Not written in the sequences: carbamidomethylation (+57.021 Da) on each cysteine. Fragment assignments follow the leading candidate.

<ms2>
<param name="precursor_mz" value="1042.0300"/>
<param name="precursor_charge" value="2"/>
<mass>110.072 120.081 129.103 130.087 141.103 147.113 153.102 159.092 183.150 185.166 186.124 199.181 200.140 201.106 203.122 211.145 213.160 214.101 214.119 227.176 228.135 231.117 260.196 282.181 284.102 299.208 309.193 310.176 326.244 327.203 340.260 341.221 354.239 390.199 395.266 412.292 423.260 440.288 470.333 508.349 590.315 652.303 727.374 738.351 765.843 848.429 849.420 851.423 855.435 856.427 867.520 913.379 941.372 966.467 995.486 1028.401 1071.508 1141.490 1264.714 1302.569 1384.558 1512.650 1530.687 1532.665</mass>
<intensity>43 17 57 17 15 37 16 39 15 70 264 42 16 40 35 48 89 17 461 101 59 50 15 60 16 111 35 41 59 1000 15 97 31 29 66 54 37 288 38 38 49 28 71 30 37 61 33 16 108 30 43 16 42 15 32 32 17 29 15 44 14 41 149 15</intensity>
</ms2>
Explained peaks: 110.072 imm. H | 129.103 y1-18 | 130.087 y1-17 | 147.113 y1 | 183.150 int LP-28 | 185.166 int VL-28 | 186.124 a2 | 199.181 int LL-28 | 200.140 int IN-28 | 211.145 int LP | 213.160 int VL | 214.119 b2 | 227.176 int LL | 228.135 int IN | 299.208 a3 | 309.193 b3-18 | 310.176 b3-17 | 326.244 int VLL | 327.203 b3 | 340.260 int LLL | 390.199 y3 | 412.292 a4 | 423.260 b4-17 | 440.288 b4 | 590.315 y5 | 727.374 y6 | 765.843 y15^2 | 855.435 y8 | 1071.508 y10 | 1530.687 y15
Call: NVLLLPMGSSTDGAHSINEK 0.99
Elemental formula: C88H147N25O31S; Monoisotopic mass: 2082.0416 Da; Precursor error: +1.9 ppm; Explained intensity: 75%; Cleavages seen: 10 of 19; Source protein: Glutamate carboxypeptidase (NCU07153, Q1K5Y1); Location: 487-506; Neutral mass: 2082.045 Da; Residues the ladder does not order: N1-V2, P6-S10, T11-D12, G13-A14, S16-I17, N18-E19

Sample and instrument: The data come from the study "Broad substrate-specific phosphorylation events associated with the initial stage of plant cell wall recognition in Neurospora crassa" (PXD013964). Sample from Neurospora crassa. The digesting enzyme was trypsin. Acquisition was done on Q Exactive.